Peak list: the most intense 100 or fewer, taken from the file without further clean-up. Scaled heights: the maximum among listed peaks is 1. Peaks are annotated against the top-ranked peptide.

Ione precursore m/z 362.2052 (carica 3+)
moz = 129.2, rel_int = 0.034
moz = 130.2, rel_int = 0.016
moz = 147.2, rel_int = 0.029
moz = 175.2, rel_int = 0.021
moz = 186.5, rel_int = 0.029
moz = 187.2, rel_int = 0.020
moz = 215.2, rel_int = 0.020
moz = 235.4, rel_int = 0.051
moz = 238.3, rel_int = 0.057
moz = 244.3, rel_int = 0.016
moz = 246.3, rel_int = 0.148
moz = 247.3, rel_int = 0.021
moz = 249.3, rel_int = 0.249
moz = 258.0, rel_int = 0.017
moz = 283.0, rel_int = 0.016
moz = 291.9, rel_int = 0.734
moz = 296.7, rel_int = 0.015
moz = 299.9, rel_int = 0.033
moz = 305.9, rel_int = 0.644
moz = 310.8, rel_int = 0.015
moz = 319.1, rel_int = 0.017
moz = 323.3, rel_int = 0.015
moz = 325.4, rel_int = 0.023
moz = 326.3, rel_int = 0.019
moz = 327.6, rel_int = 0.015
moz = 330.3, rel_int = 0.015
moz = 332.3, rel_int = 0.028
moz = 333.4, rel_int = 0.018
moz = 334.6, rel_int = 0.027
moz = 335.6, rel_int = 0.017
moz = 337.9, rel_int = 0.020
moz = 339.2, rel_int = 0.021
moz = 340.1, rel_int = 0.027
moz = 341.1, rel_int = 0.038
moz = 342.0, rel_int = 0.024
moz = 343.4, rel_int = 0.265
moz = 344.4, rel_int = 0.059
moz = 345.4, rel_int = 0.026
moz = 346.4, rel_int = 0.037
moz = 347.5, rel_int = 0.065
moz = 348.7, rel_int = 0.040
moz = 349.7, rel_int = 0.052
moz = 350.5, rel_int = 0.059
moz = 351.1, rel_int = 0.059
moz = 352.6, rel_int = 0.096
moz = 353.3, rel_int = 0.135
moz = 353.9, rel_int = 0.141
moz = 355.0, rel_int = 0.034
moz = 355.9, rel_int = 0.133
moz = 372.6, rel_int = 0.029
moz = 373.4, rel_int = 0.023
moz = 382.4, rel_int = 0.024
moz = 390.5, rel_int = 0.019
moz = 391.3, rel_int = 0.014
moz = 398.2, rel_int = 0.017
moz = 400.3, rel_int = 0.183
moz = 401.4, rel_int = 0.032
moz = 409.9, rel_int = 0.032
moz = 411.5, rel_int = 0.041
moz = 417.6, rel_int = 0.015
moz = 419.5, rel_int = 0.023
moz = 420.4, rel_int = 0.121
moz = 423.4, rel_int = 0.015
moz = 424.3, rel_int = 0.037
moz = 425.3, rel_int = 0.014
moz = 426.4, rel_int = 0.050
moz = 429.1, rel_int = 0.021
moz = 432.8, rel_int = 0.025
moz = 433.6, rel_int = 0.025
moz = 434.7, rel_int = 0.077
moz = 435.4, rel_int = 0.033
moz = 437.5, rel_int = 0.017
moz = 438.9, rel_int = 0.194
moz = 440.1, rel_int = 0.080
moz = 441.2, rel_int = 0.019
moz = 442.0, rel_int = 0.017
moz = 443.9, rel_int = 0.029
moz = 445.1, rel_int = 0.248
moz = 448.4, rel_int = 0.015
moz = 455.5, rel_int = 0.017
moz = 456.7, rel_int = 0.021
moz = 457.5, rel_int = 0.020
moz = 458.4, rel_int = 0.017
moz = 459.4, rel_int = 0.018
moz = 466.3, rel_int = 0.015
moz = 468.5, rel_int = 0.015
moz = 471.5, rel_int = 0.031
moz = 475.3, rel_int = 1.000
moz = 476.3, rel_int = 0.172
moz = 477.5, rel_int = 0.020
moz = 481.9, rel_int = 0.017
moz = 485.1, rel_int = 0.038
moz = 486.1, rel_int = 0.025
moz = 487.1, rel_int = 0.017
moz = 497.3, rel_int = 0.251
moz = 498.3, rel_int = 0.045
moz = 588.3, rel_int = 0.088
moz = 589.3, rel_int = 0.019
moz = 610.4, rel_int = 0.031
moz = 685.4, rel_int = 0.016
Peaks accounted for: 147.2: y1 +K, 246.3: y2 +V, 475.3: y4 +ND, 588.3: y5 +I, 400.3: b4, 497.3: b5 +P, 249.3: b5++, 610.4: b6 +I, 305.9: b6++, 420.4: b8++ +ND, 353.9: b7-H2O++, 343.4: y6++ or y9+++, 401.4: b4 iso1, 476.3: y4 iso1, 498.3: b5 iso1, 589.3: y5 iso1
Hits: {"GKDVPINDVK": 0.99}
Modified residues: none; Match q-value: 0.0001

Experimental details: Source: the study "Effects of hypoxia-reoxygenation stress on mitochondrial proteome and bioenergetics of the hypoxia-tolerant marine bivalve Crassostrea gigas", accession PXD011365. Taxon: Magallana gigas. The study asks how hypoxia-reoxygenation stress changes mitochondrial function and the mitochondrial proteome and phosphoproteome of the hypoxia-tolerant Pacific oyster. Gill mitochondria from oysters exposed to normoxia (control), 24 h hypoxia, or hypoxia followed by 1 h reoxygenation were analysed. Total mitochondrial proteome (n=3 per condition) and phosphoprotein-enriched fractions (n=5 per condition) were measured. Experimental condition: material: gill mitochondria; extract: phosphoprotein-enriched mitochondrial proteins. Protease for the digest: trypsin. Peptides were fragmented with CID. Fragment tolerance: 0.5 m/z.